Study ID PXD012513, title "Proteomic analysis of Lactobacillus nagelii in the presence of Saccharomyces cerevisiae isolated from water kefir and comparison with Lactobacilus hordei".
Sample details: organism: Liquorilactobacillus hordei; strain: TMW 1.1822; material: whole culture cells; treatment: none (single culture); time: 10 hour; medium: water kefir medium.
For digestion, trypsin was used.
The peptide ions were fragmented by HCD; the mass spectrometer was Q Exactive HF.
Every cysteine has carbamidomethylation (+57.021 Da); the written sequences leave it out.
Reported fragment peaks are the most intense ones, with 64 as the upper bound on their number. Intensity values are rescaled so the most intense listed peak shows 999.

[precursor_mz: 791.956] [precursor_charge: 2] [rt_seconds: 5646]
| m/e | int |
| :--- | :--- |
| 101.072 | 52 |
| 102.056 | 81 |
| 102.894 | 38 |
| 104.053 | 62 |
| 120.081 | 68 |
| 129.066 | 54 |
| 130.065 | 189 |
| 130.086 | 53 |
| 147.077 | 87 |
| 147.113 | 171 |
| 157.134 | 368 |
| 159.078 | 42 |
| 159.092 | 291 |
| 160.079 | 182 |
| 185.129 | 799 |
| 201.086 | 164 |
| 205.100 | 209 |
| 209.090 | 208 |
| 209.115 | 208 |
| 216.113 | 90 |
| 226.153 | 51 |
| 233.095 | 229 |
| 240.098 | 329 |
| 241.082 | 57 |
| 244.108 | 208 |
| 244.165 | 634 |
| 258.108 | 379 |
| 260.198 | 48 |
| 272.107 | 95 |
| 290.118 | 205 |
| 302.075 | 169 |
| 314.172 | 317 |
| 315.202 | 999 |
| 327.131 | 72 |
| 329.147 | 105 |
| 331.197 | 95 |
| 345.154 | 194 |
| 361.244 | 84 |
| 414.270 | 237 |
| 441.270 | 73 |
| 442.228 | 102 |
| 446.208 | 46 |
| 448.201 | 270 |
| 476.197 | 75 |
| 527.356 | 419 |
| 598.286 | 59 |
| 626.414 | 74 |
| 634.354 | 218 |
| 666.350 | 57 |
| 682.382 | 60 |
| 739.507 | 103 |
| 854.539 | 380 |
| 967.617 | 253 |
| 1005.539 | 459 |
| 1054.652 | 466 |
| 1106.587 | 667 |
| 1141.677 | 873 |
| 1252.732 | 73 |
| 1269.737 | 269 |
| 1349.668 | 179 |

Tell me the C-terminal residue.
Lysine, written K.

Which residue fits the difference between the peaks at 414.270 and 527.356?
They sit 113.086 apart, and that matches leucine or isoleucine (L/I) (residue mass 113.084).

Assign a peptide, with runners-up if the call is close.
LAEQSSLDLVLVAPK - 0.99

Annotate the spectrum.
y3 (315.202); y11 (1141.677); b2 (185.129); y2 (244.165); y10 (1054.652); y5 (527.356); y8 (854.539); int EQ (258.108); a2 (157.134); int EQ-H2O (240.098); b3 (314.172); y12 (1269.737); y9 (967.617); y4 (414.270); y1 (147.113); int AE (201.086); int AEQ (329.147); y7 (739.507); b4 (442.228); imm(E) (102.056); y6 (626.414); int LDLV (441.270); y12-NH3 (1252.732); b6-H2O (598.286); y1-NH3 (130.086); imm(Q) (101.072); y2-H2O (226.153)
Probably co-isolated: MTGWTGSNLSWTLK (2+, m/z 791.39): b2 (233.095); y2 (260.198); b3 (290.118); y3 (361.244); b4 (476.197); y5 (634.354); y9 (1005.539); y10 (1106.587)